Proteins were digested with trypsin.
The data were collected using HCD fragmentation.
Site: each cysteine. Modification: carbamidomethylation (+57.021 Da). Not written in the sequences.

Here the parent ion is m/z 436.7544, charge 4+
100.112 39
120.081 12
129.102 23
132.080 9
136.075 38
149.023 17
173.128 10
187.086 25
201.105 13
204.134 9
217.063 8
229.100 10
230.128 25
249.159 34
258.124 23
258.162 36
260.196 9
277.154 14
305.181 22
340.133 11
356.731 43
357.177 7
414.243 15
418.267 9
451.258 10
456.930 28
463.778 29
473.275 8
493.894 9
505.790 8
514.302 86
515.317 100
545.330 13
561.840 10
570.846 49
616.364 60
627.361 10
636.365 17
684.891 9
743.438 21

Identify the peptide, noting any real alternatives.
YIVPMLTVDGKRVPR
Est. probability: 99%

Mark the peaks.
y9²⁺ 514.302, y10²⁺ 570.846, y6²⁺ 356.731, Y immonium 136.075, a2 249.159, y8²⁺ 463.778, y12³⁺ 456.930, y11²⁺ 636.365, y7²⁺ 414.243, b2 277.154, internal PM-CO 201.105, y11-H2O²⁺ 627.361, internal PM 229.100, y10-H2O²⁺ 561.840, y12²⁺ 684.891, b4 473.275, y9-NH3²⁺ 505.790

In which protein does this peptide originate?
Aldo-keto reductase family 1 member A1 (AKR1A1, P14550), residues 298 to 312.

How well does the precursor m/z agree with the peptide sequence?
The m/z should be 436.7539 in theory, so the error is +1.1 ppm.